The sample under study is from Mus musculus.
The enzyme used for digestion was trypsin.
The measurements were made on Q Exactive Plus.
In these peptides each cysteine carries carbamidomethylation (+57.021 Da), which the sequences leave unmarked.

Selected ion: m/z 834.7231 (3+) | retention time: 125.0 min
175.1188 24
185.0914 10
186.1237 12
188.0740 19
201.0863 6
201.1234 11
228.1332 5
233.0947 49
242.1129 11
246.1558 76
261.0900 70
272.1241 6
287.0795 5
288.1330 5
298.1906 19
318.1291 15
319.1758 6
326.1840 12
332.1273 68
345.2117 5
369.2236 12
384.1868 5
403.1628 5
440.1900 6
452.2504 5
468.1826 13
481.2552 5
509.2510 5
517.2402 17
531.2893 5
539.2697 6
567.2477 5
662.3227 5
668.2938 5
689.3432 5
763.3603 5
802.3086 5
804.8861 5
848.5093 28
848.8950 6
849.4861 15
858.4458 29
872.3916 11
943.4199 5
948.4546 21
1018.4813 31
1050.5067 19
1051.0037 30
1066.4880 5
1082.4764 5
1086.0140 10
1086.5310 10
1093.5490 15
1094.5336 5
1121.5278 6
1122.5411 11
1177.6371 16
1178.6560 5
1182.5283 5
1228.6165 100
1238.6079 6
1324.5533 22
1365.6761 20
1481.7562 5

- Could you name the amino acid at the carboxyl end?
  R, that is, arginine.

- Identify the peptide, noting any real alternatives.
  MEAAGFTVSGADHPICPVMLGDAR (99%)

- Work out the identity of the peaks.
  1228.6165 -> y11 | 246.1558 -> y2 | 261.0900 -> b2 | 332.1273 -> b3 | 233.0947 -> a2 | 1018.4813 -> y9 | 1051.0037 -> y20^2+ isotope | 858.4458 -> y8 | 175.1188 -> y1 | 948.4546 -> y18^2+ | 1365.6761 -> y12 | 1050.5067 -> y20^2+ | 201.1234 -> internal-TV | 1086.0140 -> y21^2+ | 201.0863 -> internal-EA | 1121.5278 -> y22^2+ | 272.1241 -> internal-EAA | 531.2893 -> y5 | 403.1628 -> b4 | 804.8861 -> y15^2+ | 662.3227 -> y6

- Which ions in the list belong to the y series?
  y1, y2, y5, y6, y8, y9, y11, y12, y15, y18, y20, y21 and y22.

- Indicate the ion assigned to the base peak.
  m/z 1228.6165 is assigned as y11, that is, the last 11 residues (PICPVMLGDAR), charge 1+.

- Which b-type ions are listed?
  b2, b3 and b4.

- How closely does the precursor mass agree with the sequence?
  The calculated m/z equals 834.7240; accordingly, the error equals -1.1 ppm.